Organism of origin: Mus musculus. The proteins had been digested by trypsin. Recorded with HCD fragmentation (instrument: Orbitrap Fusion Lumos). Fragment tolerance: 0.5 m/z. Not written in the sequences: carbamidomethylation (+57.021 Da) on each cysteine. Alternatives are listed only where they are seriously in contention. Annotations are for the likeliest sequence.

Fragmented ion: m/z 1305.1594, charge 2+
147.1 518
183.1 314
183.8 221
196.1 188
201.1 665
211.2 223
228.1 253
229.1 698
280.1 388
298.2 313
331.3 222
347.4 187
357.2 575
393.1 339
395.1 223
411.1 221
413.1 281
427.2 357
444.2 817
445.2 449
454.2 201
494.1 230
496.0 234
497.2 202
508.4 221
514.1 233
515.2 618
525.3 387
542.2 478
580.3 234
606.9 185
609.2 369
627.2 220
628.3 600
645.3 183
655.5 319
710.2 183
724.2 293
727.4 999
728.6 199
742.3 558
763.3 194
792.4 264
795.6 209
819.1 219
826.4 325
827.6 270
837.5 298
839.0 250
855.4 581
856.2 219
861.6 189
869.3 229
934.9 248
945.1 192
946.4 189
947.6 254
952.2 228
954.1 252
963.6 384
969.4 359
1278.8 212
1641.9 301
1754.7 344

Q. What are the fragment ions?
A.
  147.1 y1 +K
  357.2 y3 +PL
  444.2 y4 +S
  515.2 y5 +A
  628.3 y6 +L
  727.4 y7 +V
  826.4 y8 +V
  963.6 y9 +H
  1278.8 y12 +DEA
  1754.7 y16
  229.1 b2 +DI
  542.2 b5 +TDP
  655.5 b6 +L
  742.3 b7 +S
  855.4 b8 +L
  969.4 b9 +N
  211.2 b2-H2O
  724.2 b7-H2O
  837.5 b8-H2O
  201.1 a2
  514.1 a5
  627.2 a6
  427.2 b4-H2O or y4-NH3
  728.6 y7 13C
  856.2 b8 13C

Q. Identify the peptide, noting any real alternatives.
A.
1) DITDPLSLNTCTDEAHVVLASPLK: 0.99

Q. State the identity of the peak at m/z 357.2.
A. Assignment for m/z 357.2: y3, i.e. the last 3 residues (PLK), charge 1+.